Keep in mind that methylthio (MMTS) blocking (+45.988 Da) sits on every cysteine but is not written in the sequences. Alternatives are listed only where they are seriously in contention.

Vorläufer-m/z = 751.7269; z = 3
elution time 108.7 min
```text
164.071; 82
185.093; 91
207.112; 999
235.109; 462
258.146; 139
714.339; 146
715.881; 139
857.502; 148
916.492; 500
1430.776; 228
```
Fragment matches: 916.492 is y8 | 1430.776 is y13 | 715.881 is y13++ | 857.502 is y16++ | 235.109 is b2 | 258.146 is y2-H2O | 207.112 is a2
Best hit: SFAM(+15.99)SAVITEGVKPTLSELEK
Confidence: tentative
Could also be: -
Neutral mass: 2252.159 Da

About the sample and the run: The origin of the sample is Homo sapiens. The study identifies PHF3 as a reader of the phosphorylated RNA polymerase II C-terminal domain and a regulator of transcription and mRNA stability. This dataset maps the PHF3 interactome: FLAG-tagged PHF3 was transiently expressed in HEK293T cells and immunoprecipitated with anti-FLAG beads, with empty-vector immunoprecipitations as controls, across several independent experiments. Sample details: strain: HEK293T; material: cells (anti-FLAG immunoprecipitate); time: 48 h after transfection; extract: glycine eluate, trypsin digest. The peptides come from proteins digested with trypsin. The instrument was Q Exactive, and the fragmentation method was HCD.